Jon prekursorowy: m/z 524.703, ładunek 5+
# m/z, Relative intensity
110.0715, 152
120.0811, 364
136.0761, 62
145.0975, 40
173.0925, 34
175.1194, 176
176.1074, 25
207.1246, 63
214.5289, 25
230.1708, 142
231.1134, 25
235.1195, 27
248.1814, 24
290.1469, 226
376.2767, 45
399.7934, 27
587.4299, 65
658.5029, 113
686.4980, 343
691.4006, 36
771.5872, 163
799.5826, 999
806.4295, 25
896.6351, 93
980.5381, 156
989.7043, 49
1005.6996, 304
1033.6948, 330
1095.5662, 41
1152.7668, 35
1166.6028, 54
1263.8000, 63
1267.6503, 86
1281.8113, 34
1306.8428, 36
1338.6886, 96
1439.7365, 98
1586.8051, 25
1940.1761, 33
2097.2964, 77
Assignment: (+229.16)-K(+229.16)VIPHFTATADAFK(+229.16)DDR, probability 0.99
Calculated monoisotopic mass: 2618.4789 Da
Source protein: Protein disulfide-isomerase A5 (PDIA5, Q14554)
Protein's organism: Homo sapiens
Assigned peaks: 110.07 [H immonium], 120.08 [F immonium], 145.10 [internal-TA-CO], 173.09 [internal-TA], 175.12 [y1], 207.12 [internal-PH-CO], 230.17 [intact tag], 235.12 [internal-PH], 290.15 [y2], 587.43 [b1], 658.50 [a2], 686.50 [b2], 691.40 [internal-DAFK(+229.16)], 771.59 [a3], 799.58 [b3], 896.64 [b4], 980.54 [y6], 1005.70 [a5], 1033.69 [b5], 1095.57 [y7], 1166.60 [y8], 1263.80 [b7-H2O], 1267.65 [y9], 1281.81 [b7], 1338.69 [y10], 1439.74 [y11], 1586.81 [y12]

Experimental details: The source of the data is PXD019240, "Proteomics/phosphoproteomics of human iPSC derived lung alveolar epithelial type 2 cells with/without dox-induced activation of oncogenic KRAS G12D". Species: Homo sapiens. The sample: strain: iPSC line with NKX2-1 GFP and SFTPC tdTomato reporters; material: iPSC-derived alveolar epithelial type 2 cells; genotype: doxycycline-inducible KRAS G12D in AAVS1; extract: whole proteome; tmt mix: doxycycline vs vehicle. Peptides were produced with trypsin as the protease. The mass spectrometer was Q Exactive HF-X. Fragment m/z values are singly charged equivalents where a charge could be assigned, and as recorded otherwise.